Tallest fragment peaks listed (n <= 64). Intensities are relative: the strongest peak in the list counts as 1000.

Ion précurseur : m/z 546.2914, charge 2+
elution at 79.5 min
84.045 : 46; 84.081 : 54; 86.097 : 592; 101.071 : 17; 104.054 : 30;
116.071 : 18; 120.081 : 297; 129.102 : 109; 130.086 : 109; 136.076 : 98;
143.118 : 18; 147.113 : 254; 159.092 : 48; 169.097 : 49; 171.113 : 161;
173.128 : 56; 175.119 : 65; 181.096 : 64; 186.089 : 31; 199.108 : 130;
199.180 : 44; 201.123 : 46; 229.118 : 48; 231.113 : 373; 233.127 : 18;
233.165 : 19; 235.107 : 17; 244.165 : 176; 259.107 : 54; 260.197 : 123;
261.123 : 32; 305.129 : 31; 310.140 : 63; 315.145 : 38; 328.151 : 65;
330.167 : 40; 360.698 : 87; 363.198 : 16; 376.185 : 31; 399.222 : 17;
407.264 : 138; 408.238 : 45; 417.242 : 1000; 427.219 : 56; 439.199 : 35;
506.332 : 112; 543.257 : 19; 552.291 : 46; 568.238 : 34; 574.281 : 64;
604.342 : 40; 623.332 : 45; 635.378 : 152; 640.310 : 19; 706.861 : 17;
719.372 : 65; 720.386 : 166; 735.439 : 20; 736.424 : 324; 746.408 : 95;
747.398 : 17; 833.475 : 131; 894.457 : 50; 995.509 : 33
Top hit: [Gln->pyro-Glu]-QFPTEVFLK
P(correct): 99%
PTMs: cyclisation to pyroglutamate on the N-terminus | Chemical formula: C54H78N10O14 | Calculated monoisotopic mass: 1090.5699 Da | Mass error: -1.5 ppm | Intensity explained: 75% | Bonds covered: 7 of 8 | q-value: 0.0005 | Protein's organism: Psylliodes chrysocephalus | Measured neutral mass: 1090.568 Da | Residues the ladder does not order: Q1-F2
Labelled peaks: 147.113 y1, 260.197 y2, 407.264 y3, 506.332 y4, 635.378 y5, 736.424 y6, 833.475 y7, 417.242 y7++, 259.107 b2, 129.102 y1-H2O, 130.086 y1-NH3, 408.238 y7-H2O++, 439.199 b4-H2O, 568.238 b5-H2O, 84.045 a1, 231.113 a2, 171.113 int. PT-CO, 181.096 int. PT-H2O, 199.108 int. PT, 201.123 int. EV-CO, 229.118 int. EV, 310.140 int. PTE-H2O, 328.151 int. PTE, 330.167 int. TEV, 376.185 int. EVF, 427.219 int. PTEV, 84.081 immonium K-NH3, 86.097 immonium L/I, 101.071 immonium Q, 120.081 immonium F

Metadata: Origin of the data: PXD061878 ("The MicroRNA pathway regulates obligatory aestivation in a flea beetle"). This one is from Psylliodes chrysocephalus. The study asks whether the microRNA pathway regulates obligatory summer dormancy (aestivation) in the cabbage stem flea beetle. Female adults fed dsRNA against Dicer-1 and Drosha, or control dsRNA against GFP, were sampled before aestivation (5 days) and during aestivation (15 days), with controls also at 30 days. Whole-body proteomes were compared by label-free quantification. Sample details: material: whole body, adult females (pool of 4). Protein cleavage by trypsin. MS instrument: Q Exactive | fragmentation: HCD.